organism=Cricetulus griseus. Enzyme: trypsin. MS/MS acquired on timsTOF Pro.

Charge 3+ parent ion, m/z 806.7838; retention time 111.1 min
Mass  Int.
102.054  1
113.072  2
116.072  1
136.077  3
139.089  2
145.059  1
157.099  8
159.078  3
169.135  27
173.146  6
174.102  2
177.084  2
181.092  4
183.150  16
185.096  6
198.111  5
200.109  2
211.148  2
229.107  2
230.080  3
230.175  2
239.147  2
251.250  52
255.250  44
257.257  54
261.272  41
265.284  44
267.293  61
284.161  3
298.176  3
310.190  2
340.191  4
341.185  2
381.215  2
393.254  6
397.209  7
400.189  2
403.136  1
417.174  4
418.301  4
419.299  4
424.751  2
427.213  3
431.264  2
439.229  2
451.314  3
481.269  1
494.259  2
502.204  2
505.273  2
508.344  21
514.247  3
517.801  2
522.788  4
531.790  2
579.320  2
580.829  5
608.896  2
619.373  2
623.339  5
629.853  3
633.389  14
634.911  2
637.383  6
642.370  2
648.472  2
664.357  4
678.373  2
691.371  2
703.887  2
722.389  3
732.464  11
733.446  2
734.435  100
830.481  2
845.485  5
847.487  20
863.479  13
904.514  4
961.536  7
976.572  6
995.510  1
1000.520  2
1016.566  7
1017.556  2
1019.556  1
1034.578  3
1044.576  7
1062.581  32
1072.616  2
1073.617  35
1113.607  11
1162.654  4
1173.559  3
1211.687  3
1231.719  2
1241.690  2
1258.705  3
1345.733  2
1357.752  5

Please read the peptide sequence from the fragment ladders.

Given a precursor m/z of 806.7838 and a charge of 3+, the neutral mass equals 2417.330 Da.

y fragments, read from the C-terminus, starting with one water and one proton (19.018):
y1 451.314: +432.296 = K(+304.21)
y2 508.344: +57.030 = G
y3 637.383: +129.039 = E
y4 734.435: +97.052 = P
y5 863.479: +129.044 = E
y6 976.572: +113.093 = L/I
y7 1073.617: +97.045 = P
Intact peptide (MH+) less the final y ion: 1344.72 = a gap, not read here

b ladder, read from the N-terminal end, beginning with a proton (1.007):
b1 418.301: +417.294 = L/I with the terminal +304.21
b3 633.389: +215.088 = possibly N + T, or Q + S (order not shown)
b4 732.464: +99.075 = V
b5 847.487: +115.023 = tentatively D
b6 904.514: +57.027 = G
b7 961.536: +57.022 = G
b8 1062.581: +101.045 = T
b10 1258.705: +196.124 = possibly P + V (order not shown)
b11 1345.733: +87.028 = S

Result: [TMTpro]-L[215.088 Da]V[115.023 Da]GGT[196.124 Da]SPLEPEGK[TMTpro], incomplete where a mass is shown. L stands for leucine or isoleucine, which have the same mass.

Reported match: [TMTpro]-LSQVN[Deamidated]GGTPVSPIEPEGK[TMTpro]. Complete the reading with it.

SQ accounts for the 215.088 gap (calc. 215.091).
N[Deamidated] accounts for the 115.023 gap (calc. 115.027).
PV accounts for the 196.124 gap (calc. 196.121).
Whole peptide: calculated 2417.330 Da, measured 2417.330.

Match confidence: very high
Explained peaks: 451.31 y1+ +K[TMTpro] | 508.34 y2+ +G | 637.38 y3+ +E | 734.44 y4+ +P | 863.48 y5+ +E | 976.57 y6+ +I | 1073.62 y7+ +P | 580.83 y8++ +S | 418.30 b1+ +[TMTpro]-L | 633.39 b3+ +SQ | 732.46 b4+ +V | 847.49 b5+ +N[Deamidated] | 904.51 b6+ +G | 961.54 b7+ +G | 1062.58 b8+ +T | 1258.71 b10+ +PV | 1345.73 b11+ +S | 619.37 y3-H2O+ | 310.19 y3-H2O++ | 845.49 y5-H2O+ | 1044.58 b8-H2O+ | 1241.69 b10-NH3+ | 1034.58 a8+ | 230.08 internal N[Deamidated]GG | 284.16 internal PVS | 298.18 internal TPV | 381.22 internal PVSP | 623.34 internal PVSPIE | 102.05 imm. E